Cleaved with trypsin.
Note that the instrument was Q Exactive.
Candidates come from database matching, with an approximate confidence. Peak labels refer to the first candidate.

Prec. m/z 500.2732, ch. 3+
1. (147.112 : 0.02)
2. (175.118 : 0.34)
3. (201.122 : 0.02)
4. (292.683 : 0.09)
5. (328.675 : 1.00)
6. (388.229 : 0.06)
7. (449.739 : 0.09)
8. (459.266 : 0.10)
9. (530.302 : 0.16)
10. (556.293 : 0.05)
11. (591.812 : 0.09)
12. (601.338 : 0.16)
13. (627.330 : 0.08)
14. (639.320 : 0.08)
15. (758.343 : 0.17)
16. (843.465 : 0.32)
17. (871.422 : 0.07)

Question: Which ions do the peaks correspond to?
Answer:
175.118	y1
388.229	y4
459.266	y5
530.302	y6
601.338	y7
843.465	y9
328.675	b5++
449.739	b7++
556.293	b10++
591.812	b11++
627.330	b12++
639.320	b5-NH3

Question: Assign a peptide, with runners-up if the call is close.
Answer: VRREDIEAAAAAAR
Certainty: 99%

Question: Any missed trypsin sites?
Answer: n = 2; after R2 and R3.